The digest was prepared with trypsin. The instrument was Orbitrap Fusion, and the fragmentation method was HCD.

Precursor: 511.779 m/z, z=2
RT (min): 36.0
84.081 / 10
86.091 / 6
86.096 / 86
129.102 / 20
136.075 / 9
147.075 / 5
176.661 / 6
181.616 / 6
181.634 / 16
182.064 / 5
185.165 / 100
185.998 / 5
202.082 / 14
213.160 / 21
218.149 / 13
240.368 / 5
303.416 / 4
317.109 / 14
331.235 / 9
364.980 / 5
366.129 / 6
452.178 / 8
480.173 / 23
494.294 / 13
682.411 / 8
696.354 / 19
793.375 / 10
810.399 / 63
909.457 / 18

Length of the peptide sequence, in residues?
Residues: 9.

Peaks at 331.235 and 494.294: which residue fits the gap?
Gap of 163.059 observed, consistent with residue mass 163.063 for tyrosine (Y).

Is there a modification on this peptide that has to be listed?
No, there is none to report.

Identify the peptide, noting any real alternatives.
LVNSDYIAK [0.99]

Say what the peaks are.
Imm-K-NH3 (84.081), Imm-L/I (86.096), y1-H2O+ (129.102), Imm-Y (136.075), a2+ (185.165), internal NS (202.082), b2+ (213.160), y2+ (218.149), internal NSD (317.109), y3+ (331.235), internal SDY (366.129), internal NSDY (480.173), y4+ (494.294), y6+ (696.354), y7-NH3+ (793.375), y7+ (810.399), y8+ (909.457)